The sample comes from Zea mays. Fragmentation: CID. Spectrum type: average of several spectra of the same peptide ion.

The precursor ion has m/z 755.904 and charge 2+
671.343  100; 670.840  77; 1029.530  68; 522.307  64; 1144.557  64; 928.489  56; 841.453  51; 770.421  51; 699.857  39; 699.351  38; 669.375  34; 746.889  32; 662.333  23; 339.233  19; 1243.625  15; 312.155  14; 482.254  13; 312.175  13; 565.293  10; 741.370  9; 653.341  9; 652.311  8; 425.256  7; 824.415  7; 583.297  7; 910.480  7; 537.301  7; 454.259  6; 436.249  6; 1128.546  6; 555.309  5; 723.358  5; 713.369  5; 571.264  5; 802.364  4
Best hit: LGPVDTSATFPIHR
Probability correct: 99%
PTMs: none
Molecular formula: C68H107N19O20
Monoisotopic mass: 1509.7940 Da
Intensity explained: 93%
Residues the ladder does not order: H13-R14
Fragment ions: 312.155 (PVD internal), 312.175 (y2), 425.256 (y3), 454.259 (a5), 482.254 (b5), 522.307 (y4), 555.309 (a6), 565.293 (b6-18), 571.264 (PVDTSA internal), 583.297 (b6), 662.333 (y12-17^2), 669.375 (y5), 670.840 (y12^2), 671.343 (y12^2 iso1), 699.351 (y13^2), 699.857 (y13^2 iso1), 713.369 (a8), 723.358 (b8-18), 741.370 (b8), 746.889 (p-18^2), 770.421 (y6), 841.453 (y7), 910.480 (y8-18), 928.489 (y8), 1029.530 (y9), 1144.557 (y10), 1243.625 (y11)